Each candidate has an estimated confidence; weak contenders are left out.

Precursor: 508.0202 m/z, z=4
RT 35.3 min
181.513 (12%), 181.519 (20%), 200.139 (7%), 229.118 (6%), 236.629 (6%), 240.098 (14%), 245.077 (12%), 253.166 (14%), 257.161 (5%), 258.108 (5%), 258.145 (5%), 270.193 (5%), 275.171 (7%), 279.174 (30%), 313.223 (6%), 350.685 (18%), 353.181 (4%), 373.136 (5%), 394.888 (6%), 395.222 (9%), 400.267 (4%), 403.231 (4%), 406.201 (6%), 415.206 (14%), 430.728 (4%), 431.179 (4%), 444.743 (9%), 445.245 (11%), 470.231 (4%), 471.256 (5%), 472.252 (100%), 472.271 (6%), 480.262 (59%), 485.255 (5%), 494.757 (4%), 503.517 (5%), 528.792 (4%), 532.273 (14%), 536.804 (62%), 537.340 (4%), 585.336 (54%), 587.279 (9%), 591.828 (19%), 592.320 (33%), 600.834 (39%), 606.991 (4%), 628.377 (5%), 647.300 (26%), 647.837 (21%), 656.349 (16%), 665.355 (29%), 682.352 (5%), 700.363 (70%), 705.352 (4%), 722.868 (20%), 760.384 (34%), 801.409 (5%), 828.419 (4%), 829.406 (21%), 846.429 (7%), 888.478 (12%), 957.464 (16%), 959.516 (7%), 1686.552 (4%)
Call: LRSDLDEQLAKLDEQQK
Assignment confidence: very high
Competing matches: none found
Modified residues: none
Formula: C85H145N25O32
Error: +1.5 ppm
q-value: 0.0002
From protein: Uncharacterized protein (CHLRE_11g467580v5, A0A2K3D7D0)
Species: Chlamydomonas reinhardtii
Residues the ladder does not order: L1-R2, S3-D4, Q16-K17
Ions assigned:
472.252  b4
700.363  b6
536.804  y9++
480.262  y8++
585.336  b5
600.834  y10++
760.384  y6
592.320  y10-NH3++
665.355  y11++
647.300  y5
829.406  b7
722.868  y12++
591.828  y10-H2O++
350.685  b6++
957.464  b8
656.349  y11-H2O++
240.098  internal EQ-H2O
532.273  y4
415.206  b7++
253.166  b2-NH3
888.478  y7
245.077  internal DE
444.743  y7++
275.171  y2
200.139  internal AK
959.516  y8
236.629  b4++
229.118  internal DL
313.223  internal LAK
406.201  b7-H2O++
503.517  parent-H2O++++
270.193  b2
373.136  internal DEQ
801.409  a7
257.161  y2-H2O
471.256  y8-H2O++
258.145  y2-NH3
682.352  b6-H2O
258.108  internal EQ
431.179  internal SDLD
403.231  y3
470.231  b8-H2O++

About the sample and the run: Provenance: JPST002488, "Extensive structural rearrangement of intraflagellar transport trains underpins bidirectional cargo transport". Sample organism: Chlamydomonas reinhardtii. Sample conditions: strain: CC-4422 (dhc1b-3, mt+); genotype: dhc1b-3 temperature-sensitive dynein-2 heavy chain mutant; material: cilia; treatment: 34 °C for 10 hours, in situ DSSO cross-linking; medium: Tris-acetate-phosphate (TAP); extract: DSSO cross-linked peptides, size exclusion chromatography fraction; fraction: SEC C4. Digestion: trypsin. The instrument in this experiment was Orbitrap Eclipse.